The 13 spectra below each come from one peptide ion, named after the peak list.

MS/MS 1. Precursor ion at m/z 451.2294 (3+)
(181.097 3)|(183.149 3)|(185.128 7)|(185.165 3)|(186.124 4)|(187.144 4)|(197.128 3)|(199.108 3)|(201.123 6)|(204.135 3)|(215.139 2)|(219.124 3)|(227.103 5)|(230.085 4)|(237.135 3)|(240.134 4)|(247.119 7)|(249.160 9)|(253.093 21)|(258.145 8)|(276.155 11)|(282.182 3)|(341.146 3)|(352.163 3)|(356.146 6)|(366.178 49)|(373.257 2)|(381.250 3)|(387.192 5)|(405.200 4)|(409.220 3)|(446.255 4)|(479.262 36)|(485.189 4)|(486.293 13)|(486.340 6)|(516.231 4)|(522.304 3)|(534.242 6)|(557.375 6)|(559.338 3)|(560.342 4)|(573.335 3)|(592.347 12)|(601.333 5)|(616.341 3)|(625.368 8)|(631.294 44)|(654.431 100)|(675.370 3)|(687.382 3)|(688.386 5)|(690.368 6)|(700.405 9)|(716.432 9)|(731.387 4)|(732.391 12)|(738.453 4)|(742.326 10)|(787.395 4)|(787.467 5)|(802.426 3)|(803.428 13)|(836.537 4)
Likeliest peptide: DHLIIEPEEEK
Chance of being right: 99%
Mods: none; Precursor error: -0.3 ppm; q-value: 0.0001
Peak identities: [(240.134, "b(4)^2"), (253.093, "b(2)"), (258.145, "y(2)-H2O"), (276.155, "y(2)"), (356.146, "internal EPE"), (366.178, "b(3)"), (387.192, "y(3)-H2O"), (405.200, "y(3)"), (479.262, "b(4)"), (485.189, "internal EPEE"), (516.231, "y(4)-H2O"), (534.242, "y(4)"), (592.347, "b(5)"), (631.294, "y(5)"), (742.326, "y(6)-H2O")]

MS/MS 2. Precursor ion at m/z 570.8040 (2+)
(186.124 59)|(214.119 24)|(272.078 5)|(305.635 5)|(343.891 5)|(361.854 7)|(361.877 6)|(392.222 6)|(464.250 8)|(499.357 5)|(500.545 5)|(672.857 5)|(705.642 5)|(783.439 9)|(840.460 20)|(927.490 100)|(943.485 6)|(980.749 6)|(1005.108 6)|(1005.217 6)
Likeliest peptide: NVSGPSTTLHK
Chance of being right: 90%
Mods: none; Precursor error: -0.0 ppm; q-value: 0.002
Peak identities: [(186.124, "a(2)"), (214.119, "b(2)"), (392.222, "y(7)^2"), (464.250, "y(9)^2"), (783.439, "y(7)"), (840.460, "y(8)"), (927.490, "y(9)")]

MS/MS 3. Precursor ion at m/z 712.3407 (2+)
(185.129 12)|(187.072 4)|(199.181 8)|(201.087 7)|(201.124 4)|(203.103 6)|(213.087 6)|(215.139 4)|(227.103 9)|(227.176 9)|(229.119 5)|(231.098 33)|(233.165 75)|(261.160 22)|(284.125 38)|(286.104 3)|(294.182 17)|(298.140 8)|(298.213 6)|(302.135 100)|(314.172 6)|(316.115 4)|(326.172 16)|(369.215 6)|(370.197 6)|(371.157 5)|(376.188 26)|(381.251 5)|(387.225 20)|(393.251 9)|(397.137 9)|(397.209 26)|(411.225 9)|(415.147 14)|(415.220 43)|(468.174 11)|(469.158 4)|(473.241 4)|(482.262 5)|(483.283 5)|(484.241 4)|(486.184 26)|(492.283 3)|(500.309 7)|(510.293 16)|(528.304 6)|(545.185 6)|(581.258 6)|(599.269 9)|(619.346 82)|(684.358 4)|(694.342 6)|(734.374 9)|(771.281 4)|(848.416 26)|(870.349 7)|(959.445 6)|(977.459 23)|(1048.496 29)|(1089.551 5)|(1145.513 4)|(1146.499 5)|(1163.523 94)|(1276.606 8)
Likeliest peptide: FLDAENDPEVFK
Chance of being right: 99%
Mods: none; Precursor error: +0.1 ppm; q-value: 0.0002
Peak identities: [(187.072, "internal DA"), (201.087, "internal AE"), (201.124, "internal LD-CO"), (213.087, "internal DP"), (227.103, "internal PE"), (229.119, "internal LD"), (233.165, "a(2)"), (261.160, "b(2)"), (294.182, "y(2)"), (316.115, "internal DAE"), (326.172, "internal PEV"), (376.188, "b(3)"), (393.251, "y(3)"), (473.241, "internal PEVF"), (619.346, "y(5)"), (734.374, "y(6)"), (848.416, "y(7)"), (959.445, "y(8)-H2O"), (977.459, "y(8)"), (1048.496, "y(9)"), (1145.513, "y(10)-H2O"), (1146.499, "y(10)-NH3"), (1163.523, "y(10)"), (1276.606, "y(11)")]

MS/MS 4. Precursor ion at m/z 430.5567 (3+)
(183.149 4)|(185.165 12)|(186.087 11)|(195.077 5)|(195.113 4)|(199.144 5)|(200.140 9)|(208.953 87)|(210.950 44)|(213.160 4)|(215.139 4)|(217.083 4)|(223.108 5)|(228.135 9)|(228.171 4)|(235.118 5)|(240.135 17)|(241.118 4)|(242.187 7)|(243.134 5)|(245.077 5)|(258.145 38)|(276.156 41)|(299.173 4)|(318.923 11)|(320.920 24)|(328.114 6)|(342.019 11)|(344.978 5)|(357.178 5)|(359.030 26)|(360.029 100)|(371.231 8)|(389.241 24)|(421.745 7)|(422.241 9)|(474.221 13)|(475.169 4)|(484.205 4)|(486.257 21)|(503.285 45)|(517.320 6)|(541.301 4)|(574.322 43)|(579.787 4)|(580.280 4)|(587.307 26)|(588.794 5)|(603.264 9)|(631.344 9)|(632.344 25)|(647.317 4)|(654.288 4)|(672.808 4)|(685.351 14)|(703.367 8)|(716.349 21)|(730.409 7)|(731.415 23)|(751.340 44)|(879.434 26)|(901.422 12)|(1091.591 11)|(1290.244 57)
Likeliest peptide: LKETDEANIEK
Chance of being right: 99%
Mods: none; Precursor error: -2.2 ppm; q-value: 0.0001
Peak identities: [(242.187, "b(2)"), (258.145, "y(2)-H2O"), (276.156, "y(2)"), (299.173, "internal ANI"), (357.178, "internal NIE"), (371.231, "b(3)"), (389.241, "y(3)"), (474.221, "internal KETD"), (475.169, "internal ETDE"), (486.257, "y(4)-NH3"), (503.285, "y(4)"), (574.322, "y(5)"), (579.787, "y(10)-H2O^2"), (580.280, "y(10)-NH3^2"), (587.307, "b(5)"), (588.794, "y(10)^2"), (685.351, "y(6)-H2O"), (703.367, "y(6)"), (716.349, "b(6)"), (901.422, "b(8)")]

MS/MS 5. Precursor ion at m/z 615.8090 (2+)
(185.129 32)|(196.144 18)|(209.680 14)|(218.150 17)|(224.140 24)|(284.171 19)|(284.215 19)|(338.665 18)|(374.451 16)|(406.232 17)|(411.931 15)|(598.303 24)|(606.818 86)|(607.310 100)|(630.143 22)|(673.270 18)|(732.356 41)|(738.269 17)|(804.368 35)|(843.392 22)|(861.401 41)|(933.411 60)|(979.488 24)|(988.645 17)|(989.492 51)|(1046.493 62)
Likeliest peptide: AIIENENYHK
Chance of being right: 90%
Mods: none; Precursor error: -0.5 ppm; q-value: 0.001
Peak identities: [(185.129, "b(2)"), (284.171, "y(2)"), (804.368, "y(6)"), (933.411, "y(7)"), (1046.493, "y(8)")]

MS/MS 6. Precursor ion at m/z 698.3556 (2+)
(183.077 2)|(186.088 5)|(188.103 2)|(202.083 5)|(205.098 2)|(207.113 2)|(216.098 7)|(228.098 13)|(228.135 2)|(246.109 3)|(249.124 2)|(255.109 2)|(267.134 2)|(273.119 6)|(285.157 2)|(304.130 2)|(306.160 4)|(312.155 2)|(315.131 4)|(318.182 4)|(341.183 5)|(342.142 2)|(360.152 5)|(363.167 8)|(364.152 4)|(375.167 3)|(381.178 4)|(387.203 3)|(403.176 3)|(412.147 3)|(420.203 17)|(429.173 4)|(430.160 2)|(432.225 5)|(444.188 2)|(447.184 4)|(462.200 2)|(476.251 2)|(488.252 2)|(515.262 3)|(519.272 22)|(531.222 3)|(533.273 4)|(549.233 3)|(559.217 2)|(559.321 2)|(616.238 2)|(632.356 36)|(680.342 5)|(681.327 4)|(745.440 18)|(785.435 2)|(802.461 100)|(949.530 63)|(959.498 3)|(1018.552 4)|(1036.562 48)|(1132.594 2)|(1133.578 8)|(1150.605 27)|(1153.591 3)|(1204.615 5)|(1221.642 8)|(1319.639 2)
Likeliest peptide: SSANSFGLLVNMR
Chance of being right: 99%
Mods: none; Precursor error: -0.7 ppm; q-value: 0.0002
Peak identities: [(186.088, "internal AN"), (202.083, "internal NS"), (205.098, "internal FG"), (228.098, "b(3)-H2O"), (246.109, "b(3)"), (255.109, "internal SAN-H2O"), (273.119, "internal SAN"), (306.160, "y(2)"), (318.182, "internal FGL"), (342.142, "b(4)-H2O"), (360.152, "b(4)"), (403.176, "y(3)-NH3"), (420.203, "y(3)"), (429.173, "b(5)-H2O"), (430.160, "b(5)-NH3"), (447.184, "b(5)"), (519.272, "y(4)"), (632.356, "y(5)"), (745.440, "y(6)"), (785.435, "y(7)-NH3"), (802.461, "y(7)"), (949.530, "y(8)"), (1018.552, "y(9)-H2O"), (1036.562, "y(9)"), (1132.594, "y(10)-H2O"), (1133.578, "y(10)-NH3"), (1150.605, "y(10)"), (1204.615, "y(11)-NH3"), (1221.642, "y(11)")]

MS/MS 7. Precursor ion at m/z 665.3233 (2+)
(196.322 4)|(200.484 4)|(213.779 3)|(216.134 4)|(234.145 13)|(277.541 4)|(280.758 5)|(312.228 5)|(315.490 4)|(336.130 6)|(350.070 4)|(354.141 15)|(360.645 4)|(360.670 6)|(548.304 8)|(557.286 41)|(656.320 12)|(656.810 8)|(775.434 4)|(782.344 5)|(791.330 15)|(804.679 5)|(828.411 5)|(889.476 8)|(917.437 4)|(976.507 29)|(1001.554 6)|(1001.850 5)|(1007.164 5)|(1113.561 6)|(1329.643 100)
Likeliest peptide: SEHSNNLGGSLSK
Chance of being right: 99%
Mods: none; Precursor error: -0.0 ppm; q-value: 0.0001
Peak identities: [(216.134, "y(2)-H2O"), (234.145, "y(2)"), (336.130, "b(3)-H2O"), (354.141, "b(3)"), (548.304, "y(6)"), (557.286, "y(11)^2"), (656.320, "precursor-H2O^2"), (656.810, "precursor-NH3^2"), (775.434, "y(8)"), (782.344, "b(7)"), (889.476, "y(9)"), (976.507, "y(10)"), (1113.561, "y(11)"), (1329.643, "precursor")]

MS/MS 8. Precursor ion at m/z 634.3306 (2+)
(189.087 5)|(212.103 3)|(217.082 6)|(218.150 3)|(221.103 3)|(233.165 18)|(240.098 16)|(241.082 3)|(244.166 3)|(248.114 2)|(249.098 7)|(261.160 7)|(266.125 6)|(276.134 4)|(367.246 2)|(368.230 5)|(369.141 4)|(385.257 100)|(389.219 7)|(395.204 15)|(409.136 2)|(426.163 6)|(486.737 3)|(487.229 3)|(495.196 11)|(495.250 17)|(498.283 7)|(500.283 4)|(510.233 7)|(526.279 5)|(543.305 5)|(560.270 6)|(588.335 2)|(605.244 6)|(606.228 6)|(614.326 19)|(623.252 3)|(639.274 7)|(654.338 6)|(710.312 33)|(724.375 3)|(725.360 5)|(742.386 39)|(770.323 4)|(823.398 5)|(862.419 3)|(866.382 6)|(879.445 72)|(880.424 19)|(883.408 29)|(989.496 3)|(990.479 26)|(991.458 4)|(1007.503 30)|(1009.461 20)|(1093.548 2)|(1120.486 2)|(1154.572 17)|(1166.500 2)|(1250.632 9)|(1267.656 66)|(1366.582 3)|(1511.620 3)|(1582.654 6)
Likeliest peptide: LFQHQNDPLR
Chance of being right: 99%
Mods: none; Precursor error: -0.2 ppm; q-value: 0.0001
Peak identities: [(233.165, "a(2)"), (261.160, "b(2)"), (266.125, "internal QH"), (276.134, "internal FQ"), (367.246, "y(3)-H2O"), (368.230, "y(3)-NH3"), (385.257, "y(3)"), (389.219, "b(3)"), (495.196, "internal HQND"), (495.250, "y(8)-H2O^2"), (498.283, "a(4)"), (500.283, "y(4)"), (526.279, "b(4)"), (614.326, "y(5)"), (654.338, "b(5)"), (724.375, "y(6)-H2O"), (725.360, "y(6)-NH3"), (742.386, "y(6)"), (862.419, "y(7)-NH3"), (866.382, "b(7)-NH3"), (879.445, "y(7)"), (883.408, "b(7)"), (989.496, "y(8)-H2O"), (990.479, "y(8)-NH3"), (1007.503, "y(8)"), (1093.548, "b(9)"), (1154.572, "y(9)"), (1267.656, "precursor")]

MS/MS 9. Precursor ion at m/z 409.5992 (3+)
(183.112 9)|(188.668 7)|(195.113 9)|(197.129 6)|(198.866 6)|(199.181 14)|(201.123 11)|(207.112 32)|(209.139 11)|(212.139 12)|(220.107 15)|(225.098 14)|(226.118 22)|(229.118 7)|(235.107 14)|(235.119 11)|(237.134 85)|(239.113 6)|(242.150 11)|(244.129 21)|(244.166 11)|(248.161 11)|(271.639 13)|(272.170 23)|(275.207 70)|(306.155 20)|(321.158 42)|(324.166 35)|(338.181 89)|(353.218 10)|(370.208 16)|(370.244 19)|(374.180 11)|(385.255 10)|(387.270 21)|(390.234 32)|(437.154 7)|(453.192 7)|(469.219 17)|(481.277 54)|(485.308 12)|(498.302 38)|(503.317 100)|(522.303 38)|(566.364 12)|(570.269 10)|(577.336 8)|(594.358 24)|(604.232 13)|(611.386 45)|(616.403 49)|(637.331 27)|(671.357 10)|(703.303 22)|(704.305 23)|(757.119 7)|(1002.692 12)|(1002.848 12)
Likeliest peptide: KLQQLILDKK
Chance of being right: 99%
Mods: none; Precursor error: -0.0 ppm; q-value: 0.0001
Peak identities: [(275.207, "y(2)"), (353.218, "b(3)-NH3"), (370.208, "internal LQQ"), (370.244, "b(3)"), (390.234, "y(3)"), (481.277, "b(4)-NH3"), (485.308, "y(4)-H2O"), (498.302, "b(4)"), (503.317, "y(4)"), (594.358, "b(5)-NH3"), (611.386, "b(5)"), (616.403, "y(5)")]

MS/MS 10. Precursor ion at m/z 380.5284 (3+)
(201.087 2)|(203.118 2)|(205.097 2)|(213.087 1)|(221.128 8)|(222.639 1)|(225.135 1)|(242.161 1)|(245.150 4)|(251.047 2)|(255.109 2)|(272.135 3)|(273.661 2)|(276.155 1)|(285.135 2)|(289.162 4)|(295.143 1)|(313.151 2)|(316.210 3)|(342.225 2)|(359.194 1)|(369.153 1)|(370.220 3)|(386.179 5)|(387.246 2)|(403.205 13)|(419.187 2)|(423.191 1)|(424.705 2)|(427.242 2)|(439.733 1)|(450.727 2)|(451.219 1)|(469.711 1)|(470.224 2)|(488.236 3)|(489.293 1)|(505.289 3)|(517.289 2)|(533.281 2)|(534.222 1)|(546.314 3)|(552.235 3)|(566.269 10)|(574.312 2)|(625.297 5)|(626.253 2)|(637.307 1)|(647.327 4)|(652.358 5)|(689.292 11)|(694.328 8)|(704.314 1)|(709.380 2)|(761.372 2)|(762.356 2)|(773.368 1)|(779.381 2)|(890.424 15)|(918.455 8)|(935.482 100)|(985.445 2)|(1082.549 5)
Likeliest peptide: GKRFPMEM[+15.9949]K
Chance of being right: 85%
Mods: oxidation on M8; Precursor error: +0.6 ppm; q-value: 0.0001
Peak identities: [(245.150, "b(4)^2"), (342.225, "b(3)"), (359.194, "b(6)^2"), (423.191, "y(3)"), (488.236, "b(8)-H2O^2"), (489.293, "b(4)"), (1082.549, "y(8)")]

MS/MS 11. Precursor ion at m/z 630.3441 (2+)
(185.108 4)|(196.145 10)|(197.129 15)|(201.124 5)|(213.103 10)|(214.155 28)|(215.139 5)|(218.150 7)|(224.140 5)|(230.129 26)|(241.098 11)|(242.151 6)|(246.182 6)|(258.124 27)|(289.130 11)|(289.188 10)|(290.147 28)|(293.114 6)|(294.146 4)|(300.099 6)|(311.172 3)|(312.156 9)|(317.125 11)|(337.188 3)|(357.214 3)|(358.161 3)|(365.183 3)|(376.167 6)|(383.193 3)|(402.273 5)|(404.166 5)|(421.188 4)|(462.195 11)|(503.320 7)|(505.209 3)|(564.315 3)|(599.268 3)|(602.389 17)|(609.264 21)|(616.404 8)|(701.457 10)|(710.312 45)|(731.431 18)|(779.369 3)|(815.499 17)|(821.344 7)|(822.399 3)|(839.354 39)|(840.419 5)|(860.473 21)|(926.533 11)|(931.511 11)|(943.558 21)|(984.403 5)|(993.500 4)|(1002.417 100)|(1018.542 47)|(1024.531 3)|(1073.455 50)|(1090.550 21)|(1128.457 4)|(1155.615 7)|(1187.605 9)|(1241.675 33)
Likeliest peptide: QISAEDLTIAAK
Chance of being right: 99%
Mods: none; Precursor error: -2.6 ppm; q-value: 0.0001
Peak identities: [(201.124, "y(2)-NH3"), (214.155, "a(2)"), (218.150, "y(2)"), (224.140, "b(2)-H2O"), (242.151, "b(2)"), (289.188, "y(3)"), (311.172, "b(3)-H2O"), (312.156, "b(3)-NH3"), (357.214, "y(7)-H2O^2"), (358.161, "internal EDL"), (383.193, "b(4)-NH3"), (402.273, "y(4)"), (503.320, "y(5)"), (616.404, "y(6)"), (731.431, "y(7)"), (840.419, "b(8)-H2O"), (860.473, "y(8)"), (931.511, "y(9)"), (1018.542, "y(10)"), (1024.531, "b(10)-H2O")]

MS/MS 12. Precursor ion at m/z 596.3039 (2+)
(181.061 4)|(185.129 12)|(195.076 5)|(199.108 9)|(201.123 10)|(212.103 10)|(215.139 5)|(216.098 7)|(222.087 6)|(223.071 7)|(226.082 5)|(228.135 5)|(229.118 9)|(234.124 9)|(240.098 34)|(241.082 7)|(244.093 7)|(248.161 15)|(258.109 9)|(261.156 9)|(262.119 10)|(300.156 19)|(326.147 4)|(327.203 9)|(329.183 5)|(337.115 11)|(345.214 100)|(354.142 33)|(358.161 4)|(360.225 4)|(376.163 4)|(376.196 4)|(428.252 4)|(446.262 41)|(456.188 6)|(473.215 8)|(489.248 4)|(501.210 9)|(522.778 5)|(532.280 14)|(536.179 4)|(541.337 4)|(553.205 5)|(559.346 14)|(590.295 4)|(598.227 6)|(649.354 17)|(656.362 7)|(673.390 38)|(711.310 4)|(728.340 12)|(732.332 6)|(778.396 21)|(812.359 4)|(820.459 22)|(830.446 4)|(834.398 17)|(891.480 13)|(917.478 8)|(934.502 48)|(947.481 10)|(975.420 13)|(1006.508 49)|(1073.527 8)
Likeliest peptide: EQNFNLTPTK
Chance of being right: 99%
Mods: none; Precursor error: +0.1 ppm; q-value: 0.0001
Peak identities: [(199.108, "internal TP"), (215.139, "internal LT"), (228.135, "internal NL"), (234.124, "internal NF-CO"), (240.098, "b(2)-H2O"), (241.082, "b(2)-NH3"), (248.161, "y(2)"), (258.109, "b(2)"), (262.119, "internal NF"), (300.156, "internal TPT"), (327.203, "y(3)-H2O"), (329.183, "internal NLT"), (345.214, "y(3)"), (354.142, "b(3)-H2O"), (376.163, "internal NFN"), (428.252, "y(4)-H2O"), (446.262, "y(4)"), (489.248, "internal NFNL"), (501.210, "b(4)-H2O"), (522.778, "y(9)-H2O^2"), (541.337, "y(5)-H2O"), (559.346, "y(5)"), (656.362, "y(6)-NH3"), (673.390, "y(6)"), (728.340, "b(6)-H2O"), (820.459, "y(7)"), (917.478, "y(8)-NH3"), (934.502, "y(8)")]

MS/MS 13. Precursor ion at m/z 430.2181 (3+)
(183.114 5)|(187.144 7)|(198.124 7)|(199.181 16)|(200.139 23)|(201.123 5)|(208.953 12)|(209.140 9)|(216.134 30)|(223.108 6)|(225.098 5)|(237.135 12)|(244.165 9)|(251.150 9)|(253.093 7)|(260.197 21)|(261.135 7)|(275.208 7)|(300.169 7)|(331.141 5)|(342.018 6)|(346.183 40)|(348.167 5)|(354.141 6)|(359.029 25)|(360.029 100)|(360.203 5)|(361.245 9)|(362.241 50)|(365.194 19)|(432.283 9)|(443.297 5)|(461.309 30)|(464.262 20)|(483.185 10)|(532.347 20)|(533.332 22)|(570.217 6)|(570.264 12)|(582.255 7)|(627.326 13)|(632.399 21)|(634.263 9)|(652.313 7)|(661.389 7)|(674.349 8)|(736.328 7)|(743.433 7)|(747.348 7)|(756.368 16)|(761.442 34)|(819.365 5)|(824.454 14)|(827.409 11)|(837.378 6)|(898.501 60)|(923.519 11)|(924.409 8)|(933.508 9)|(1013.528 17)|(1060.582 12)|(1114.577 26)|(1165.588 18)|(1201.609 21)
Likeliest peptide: SSTDHEVTATLK
Chance of being right: 99%
Mods: none; Precursor error: +1.4 ppm; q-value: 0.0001
Peak identities: [(260.197, "y(2)"), (354.141, "internal TDH"), (361.245, "y(3)"), (432.283, "y(4)"), (483.185, "internal TDHE"), (533.332, "y(5)"), (632.399, "y(6)"), (743.433, "y(7)-H2O"), (761.442, "y(7)"), (898.501, "y(8)"), (1013.528, "y(9)"), (1114.577, "y(10)"), (1201.609, "y(11)")]

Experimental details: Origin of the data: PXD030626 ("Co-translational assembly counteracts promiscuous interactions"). Species sampled: Saccharomyces cerevisiae. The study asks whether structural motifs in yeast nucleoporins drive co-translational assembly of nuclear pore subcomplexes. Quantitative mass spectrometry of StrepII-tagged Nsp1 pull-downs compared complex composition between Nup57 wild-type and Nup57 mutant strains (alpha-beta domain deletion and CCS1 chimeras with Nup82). The protein sample was treated with trypsin for digestion. Mass spectrometer used: Orbitrap Fusion Lumos. These are deconvoluted peaks, so an ion of higher charge, the precursor included, can appear at its 1+ m/z.